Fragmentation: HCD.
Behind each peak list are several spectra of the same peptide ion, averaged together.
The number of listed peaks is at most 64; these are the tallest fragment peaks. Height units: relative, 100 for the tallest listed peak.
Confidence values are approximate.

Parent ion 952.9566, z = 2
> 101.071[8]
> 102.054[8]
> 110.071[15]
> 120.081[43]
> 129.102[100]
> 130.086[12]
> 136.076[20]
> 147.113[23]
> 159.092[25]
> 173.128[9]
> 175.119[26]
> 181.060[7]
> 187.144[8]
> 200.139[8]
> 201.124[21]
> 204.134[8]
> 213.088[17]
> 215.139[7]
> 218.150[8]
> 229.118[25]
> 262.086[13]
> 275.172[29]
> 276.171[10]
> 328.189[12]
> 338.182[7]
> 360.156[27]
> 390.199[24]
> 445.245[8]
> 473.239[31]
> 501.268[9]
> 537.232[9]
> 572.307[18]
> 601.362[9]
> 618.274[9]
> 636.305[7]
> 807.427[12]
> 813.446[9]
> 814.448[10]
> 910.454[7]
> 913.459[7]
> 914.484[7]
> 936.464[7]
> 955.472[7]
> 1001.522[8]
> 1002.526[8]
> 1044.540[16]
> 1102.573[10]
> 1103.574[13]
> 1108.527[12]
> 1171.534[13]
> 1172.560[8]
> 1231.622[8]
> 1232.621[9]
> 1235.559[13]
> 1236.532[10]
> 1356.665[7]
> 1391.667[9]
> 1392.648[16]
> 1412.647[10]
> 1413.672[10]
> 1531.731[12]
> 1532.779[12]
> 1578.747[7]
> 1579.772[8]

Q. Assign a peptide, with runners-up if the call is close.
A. DLVWC[Carbamidomethyl]ETSTPDLELAR
How sure: 99%
Not ruled out: nothing close

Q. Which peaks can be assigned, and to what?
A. 102.054 Imm-E; 159.092 Imm-W; 175.119 y1; 201.124 a2; 229.118 b2; 328.189 b3; 501.268 y9²⁺; 601.362 y5; 813.446 y7; 914.484 y8; 1001.522 y9; 1002.526 y9 M+1; 1102.573 y10; 1103.574 y10 M+1; 1171.534 b10-H2O; 1231.622 y11; 1232.621 y11 M+1; 1391.667 y12

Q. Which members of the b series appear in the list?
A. b2 and b3.

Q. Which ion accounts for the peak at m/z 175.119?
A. The annotation at m/z 175.119 is y1, which stands for the last residue (R), charge 1+.

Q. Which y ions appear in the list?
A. y1, y5, y7, y8, y9, y10, y11 and y12.

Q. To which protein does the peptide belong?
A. Isocitrate lyase (aceA, P0A9G6), residues 284 to 299.